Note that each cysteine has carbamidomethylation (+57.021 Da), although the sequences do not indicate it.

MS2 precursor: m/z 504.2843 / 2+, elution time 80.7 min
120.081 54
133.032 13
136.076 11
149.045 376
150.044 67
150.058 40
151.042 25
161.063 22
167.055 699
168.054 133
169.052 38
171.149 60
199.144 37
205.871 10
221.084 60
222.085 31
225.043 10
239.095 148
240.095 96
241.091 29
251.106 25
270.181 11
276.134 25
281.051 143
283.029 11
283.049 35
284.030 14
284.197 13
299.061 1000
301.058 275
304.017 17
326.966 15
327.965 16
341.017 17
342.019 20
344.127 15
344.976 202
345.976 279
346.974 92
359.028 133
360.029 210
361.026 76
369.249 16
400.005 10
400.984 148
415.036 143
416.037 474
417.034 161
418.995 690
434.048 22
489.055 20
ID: VVLGIFQTM
Confidence: 50%
Observed mass: 1006.554 Da
Peak labels: 120.081 (F immonium), 150.058 (y1), 171.149 (a2), 199.144 (b2), 251.106 (y2), 369.249 (b4)

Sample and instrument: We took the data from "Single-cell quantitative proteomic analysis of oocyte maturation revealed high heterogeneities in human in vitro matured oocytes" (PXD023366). Sample from Homo sapiens. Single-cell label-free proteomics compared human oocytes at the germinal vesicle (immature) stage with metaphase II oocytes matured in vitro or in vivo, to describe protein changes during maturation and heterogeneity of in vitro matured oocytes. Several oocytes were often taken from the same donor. Single oocytes lysed in RapiGest, reduced with DTT, alkylated with iodoacetamide, digested with trypsin, desalted on StageTips; label-free LC-MS/MS on a Q Exactive HF. Conditions of this sample: material: oocyte (single cell); time: metaphase II; treatment: in vitro maturation. The enzyme used for digestion was trypsin. Recorded with HCD fragmentation (instrument: Q Exactive HF).